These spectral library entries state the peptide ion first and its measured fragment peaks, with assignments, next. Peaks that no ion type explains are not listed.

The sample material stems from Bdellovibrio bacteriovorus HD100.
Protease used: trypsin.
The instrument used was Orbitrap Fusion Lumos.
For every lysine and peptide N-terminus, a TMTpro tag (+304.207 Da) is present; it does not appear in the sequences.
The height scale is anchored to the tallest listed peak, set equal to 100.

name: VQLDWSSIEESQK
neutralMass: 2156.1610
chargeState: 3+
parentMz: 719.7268
mzs: [159.091, 201.123, 229.118, 241.081, 243.134, 259.092, 281.680, 302.113, 305.214, 325.196, 376.288, 404.282, 451.319, 532.341, 561.364, 562.351, 579.378, 617.431, 645.425, 648.400, 649.385, 666.410, 760.451, 777.442, 795.452, 906.490, 918.534, 924.495, 946.531, 1015.552, 1033.559, 1037.585, 1092.599, 1102.584, 1120.594, 1124.616, 1215.669, 1216.674, 1362.715]
intensities: [32, 4, 5, 4, 4, 5, 3, 4, 8, 3, 3, 20, 60, 26, 3, 14, 21, 2, 21, 3, 4, 37, 100, 7, 20, 5, 5, 21, 13, 5, 10, 3, 1, 25, 11, 3, 3, 3, 2]
label: ["imm(W)", "internal-SI", "internal-LD", "internal-EE-H2O", "internal-IE", "internal-EE", "y2-NH3 2+", "internal-DW", "whole tag", "y3-NH3 2+", "a1", "b1", "y1", "b2", "y2-H2O", "y2-NH3", "y2", "a3", "b3", "y3-H2O", "y3-NH3", "y3", "b4", "y4-H2O", "y4", "y5-H2O", "a5", "y5", "b5", "b6-H2O", "b6", "y6", "a7", "b7-H2O", "b7", "y7", "b8-H2O", "b8-H2O M+1", "b9"]
Reliability: very high, 99%

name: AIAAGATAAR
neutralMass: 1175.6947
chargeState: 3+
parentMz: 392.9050
mzs: [175.119, 305.215, 376.252, 418.241, 461.340, 489.276, 489.336, 546.299, 560.372, 617.336, 688.435]
intensities: [63, 53, 100, 40, 15, 25, 88, 46, 69, 29, 17]
label: ["y1", "whole tag", "b1", "y4", "a2", "y5", "b2", "y6", "b3", "y7", "b5"]
Reliability: very high, 99%

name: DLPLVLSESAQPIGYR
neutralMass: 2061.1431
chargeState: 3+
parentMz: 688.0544
mzs: [175.118, 183.112, 183.149, 189.086, 199.071, 200.102, 201.123, 211.143, 217.081, 268.165, 286.102, 287.134, 304.113, 378.176, 395.203, 420.241, 431.227, 491.260, 505.330, 508.286, 533.324, 588.312, 605.339, 630.377, 715.464, 716.373, 733.397, 743.461, 804.434, 814.530, 842.529, 874.443, 891.465, 955.611, 1002.491, 1020.509, 1024.636, 1042.646, 1089.533, 1107.539, 1202.612, 1220.623, 1319.692]
intensities: [6, 3, 3, 2, 2, 1, 2, 2, 4, 2, 5, 2, 3, 4, 10, 15, 2, 1, 2, 3, 60, 9, 52, 8, 11, 6, 16, 100, 16, 5, 52, 2, 30, 8, 2, 13, 2, 1, 2, 27, 2, 11, 2]
label: ["y1", "internal-LS-H2O", "internal-LP-CO", "internal-SE-CO", "internal-SE-H2O", "internal-AQ", "internal-LS", "internal-LP", "internal-SE", "internal-PIG", "internal-SES-H2O", "internal-SAQ", "internal-SES", "y3-NH3", "y3", "b1", "internal-PIGY", "y4-NH3", "a2", "y4", "b2", "y5-NH3", "y5", "b3", "a4", "y6-NH3", "y6", "b4", "y7", "a5", "b5", "y8-NH3", "y8", "b6", "y9-H2O", "y9", "b7-H2O", "b7", "y10-H2O", "y10", "y11-H2O", "y11", "y12"]
Reliability: very high, 99%

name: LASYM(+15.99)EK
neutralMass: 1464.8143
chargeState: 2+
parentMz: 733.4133
mzs: [305.214, 390.303, 418.298, 451.319, 489.336, 548.371, 576.366, 580.362, 663.401, 701.414, 711.438, 721.418, 739.431, 826.462, 913.491, 951.506, 977.486, 984.534, 1048.522]
intensities: [9, 6, 19, 9, 10, 2, 10, 5, 6, 100, 15, 3, 7, 5, 11, 5, 3, 11, 3]
label: ["whole tag", "a1", "b1", "y1", "b2", "a3", "b3", "y2", "y3-CH4SO", "parent-CH4SO 2+", "a4", "b4-H2O", "b4", "y4-CH4SO", "y5-CH4SO", "b6-CH4SO", "y5", "y6-CH4SO", "y6"]
Reliability: very high, 99%